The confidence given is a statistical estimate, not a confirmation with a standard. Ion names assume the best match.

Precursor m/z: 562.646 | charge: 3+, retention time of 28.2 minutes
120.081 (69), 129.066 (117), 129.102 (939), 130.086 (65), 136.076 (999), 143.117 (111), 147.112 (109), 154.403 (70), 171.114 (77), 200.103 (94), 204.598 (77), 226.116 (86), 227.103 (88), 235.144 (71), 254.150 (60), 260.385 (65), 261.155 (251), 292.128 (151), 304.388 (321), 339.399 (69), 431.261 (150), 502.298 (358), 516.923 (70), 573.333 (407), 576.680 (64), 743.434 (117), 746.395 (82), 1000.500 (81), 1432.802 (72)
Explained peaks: y1+ +K at 147.112; y2+ +N at 261.155; y4+ +GL at 431.261; y5+ +A at 502.298; y6+ +A at 573.333; y8+ +GL at 743.434; b2+ +AG at 129.066; b3+ +Y at 292.128; b10+ at 1000.500; y1-H2O+ at 129.102; y1-NH3+ at 130.086; int GL-CO at 143.117; int GL at 171.114; int AAG at 200.103; int PE at 227.103; immonium Y at 136.076
Best match: AGYVKPEPTGLAAGLNK
Match confidence: confident, 99%
Mods: none
Chemical formula: C76H124N20O23
Intensity explained: 78%
Bond coverage: 9 of 16
Neutral mass: 1684.916 Da

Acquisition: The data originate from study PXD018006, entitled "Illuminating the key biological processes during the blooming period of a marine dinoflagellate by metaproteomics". The sample was taken from Prorocentrum donghaiense. Sample conditions: material: cells (field phytoplankton); setting: coastal sea, dinoflagellate bloom area; extract: tryptic peptides, high-pH reversed-phase fraction. The protease here was trypsin. MS instrument: Q Exactive HF | fragmentation: HCD.